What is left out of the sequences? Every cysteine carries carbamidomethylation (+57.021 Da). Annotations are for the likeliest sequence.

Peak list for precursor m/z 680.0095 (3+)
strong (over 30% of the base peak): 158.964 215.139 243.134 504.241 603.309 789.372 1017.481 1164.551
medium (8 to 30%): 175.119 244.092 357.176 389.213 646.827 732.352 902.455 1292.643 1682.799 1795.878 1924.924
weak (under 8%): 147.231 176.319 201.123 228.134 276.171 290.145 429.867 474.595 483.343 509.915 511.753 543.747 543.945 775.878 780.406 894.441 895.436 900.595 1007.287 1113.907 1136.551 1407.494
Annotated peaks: 175.119 (y1), 290.145 (y2), 389.213 (y3), 504.241 (y4), 603.309 (y5), 732.352 (y6), 789.372 (y7), 902.455 (y8), 1017.481 (y9), 1164.551 (y10), 1292.643 (y11), 646.827 (y11++), 1682.799 (y14), 1795.878 (y15), 1924.924 (y16), 243.134 (b2), 1136.551 (b9), 775.878 (y13-H2O++), 215.139 (a2), 228.134 (LN internal), 244.092 (NE internal), 276.171 (FK internal), 357.176 (ELN internal)
Proposed peptide: LELNEFKFDIGEVDVDR
Chance of being right: 99%
Could also be: none close
Mods: none
Formula: C91H140N22O31
Calculated mass: 2037.0055 Da
Cleavages seen: 14 of 16
Protein's organism: Nitrososphaera viennensis
Observed mass: 2037.007 Da
Stretches of unproven order: N4-F6

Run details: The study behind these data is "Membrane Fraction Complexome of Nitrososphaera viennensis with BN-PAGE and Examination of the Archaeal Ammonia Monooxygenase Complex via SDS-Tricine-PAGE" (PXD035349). Organism(s): Nitrososphaera viennensis EN76. Sample details: strain: EN76; material: membrane fraction; medium: freshwater medium with ammonium chloride and pyruvate; setting: continuous bioreactor culture; extract: n-dodecyl-beta-D-maltoside solubilised membrane proteins, gel bands. Enzymatic digestion was performed using trypsin. Spectra were acquired on Q Exactive HF. Multiply charged fragments may be listed at their singly charged m/z, since the data were charge-deconvoluted.